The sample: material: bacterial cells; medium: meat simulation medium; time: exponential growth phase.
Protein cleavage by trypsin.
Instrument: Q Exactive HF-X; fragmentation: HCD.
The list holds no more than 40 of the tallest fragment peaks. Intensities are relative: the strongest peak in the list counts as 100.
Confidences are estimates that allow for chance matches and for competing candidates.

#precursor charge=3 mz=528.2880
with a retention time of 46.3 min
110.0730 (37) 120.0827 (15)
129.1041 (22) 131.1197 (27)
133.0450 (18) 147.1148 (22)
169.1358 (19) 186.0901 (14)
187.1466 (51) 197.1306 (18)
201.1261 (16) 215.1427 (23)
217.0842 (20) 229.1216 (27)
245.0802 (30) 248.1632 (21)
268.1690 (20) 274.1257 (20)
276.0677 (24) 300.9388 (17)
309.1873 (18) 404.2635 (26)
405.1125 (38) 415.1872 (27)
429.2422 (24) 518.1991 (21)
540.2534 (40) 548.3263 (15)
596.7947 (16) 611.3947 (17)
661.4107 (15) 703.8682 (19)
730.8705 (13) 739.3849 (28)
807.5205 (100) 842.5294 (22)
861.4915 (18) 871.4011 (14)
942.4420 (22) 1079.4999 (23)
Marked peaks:
ion	m/z
y1	147.1148
y3++	187.1466
y5	611.3947
y7	807.5205
y7++	404.2635
b2	186.0901
y1-H2O	129.1041
internal-PVTHL	548.3263
internal-PVTHLL	661.4107
imm H	110.0730
First choice: ANGGDM[+15.9949]TLPVTHLLK
Estimated probability: 90%
Precursor error: +14.9 ppm; Matched intensity: 33%; Protein: Cyclic di-AMP binding protein CbpA (cbpA, A0AAW9JZP9); Protein positions: 61-75; Protein's organism: Carnobacterium maltaromaticum; Order not shown by the fragments: A1-N2, G3-L8, P9-V10, T11-H12
Likely co-fragmented peptide: IC[+57.0215]DEIATLIHANENHETK/4 at m/z 527.76, with y2 248.1632, b2 274.1257, b4 518.1991, y7 871.4011, y8 942.4420, y9 1079.4999